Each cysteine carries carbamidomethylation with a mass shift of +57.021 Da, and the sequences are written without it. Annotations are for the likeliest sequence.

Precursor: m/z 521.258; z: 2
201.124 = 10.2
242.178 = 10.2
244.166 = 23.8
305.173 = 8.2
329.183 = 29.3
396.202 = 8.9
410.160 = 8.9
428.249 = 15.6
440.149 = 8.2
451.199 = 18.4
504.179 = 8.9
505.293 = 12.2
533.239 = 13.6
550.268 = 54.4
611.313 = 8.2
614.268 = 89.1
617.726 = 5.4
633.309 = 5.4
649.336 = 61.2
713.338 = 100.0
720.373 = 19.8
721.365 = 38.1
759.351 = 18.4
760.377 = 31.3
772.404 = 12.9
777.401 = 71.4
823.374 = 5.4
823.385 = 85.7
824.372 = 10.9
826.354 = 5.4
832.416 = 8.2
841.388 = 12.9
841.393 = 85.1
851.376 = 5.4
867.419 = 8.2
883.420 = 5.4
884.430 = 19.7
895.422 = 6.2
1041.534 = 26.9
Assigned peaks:
451.20: y3+
614.27: y4+
713.34: y5+
841.39: y6+
201.12: b2+
329.18: b3+
428.25: b4+
649.34: y5-CH4SO+
823.37: y6-H2O+
824.37: y6-NH3+
440.15: internal YM[+15.9949]E
Suggested sequence: SLQVYM[+15.9949]ER
Est. probability: 0.99
Modified residues: oxidation on M6; Elemental formula: C44H72N12O15S; Calculated monoisotopic mass: 1040.4961 Da; Residues the ladder does not order: S1-L2, M6-R8

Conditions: The sample was prepared from Xenopus laevis. Formaldehyde cross-linked nuclei, sonication, immunoprecipitation with anti-Plk1 or pre-immune serum on protein A Sepharose, short SDS-PAGE, in-gel trypsin digestion; nanoRSLC C18 75 cm, 180 min gradient, TripleTOF 4600, DDA top 20 CID. Experimental condition: material: chromatin immunoprecipitate from sperm nuclei replicated in egg extract; extract: formaldehyde cross-linked chromatin immunoprecipitation, in-gel tryptic digest. The digest was prepared with trypsin. Mass spectrometer used: TripleTOF 4600.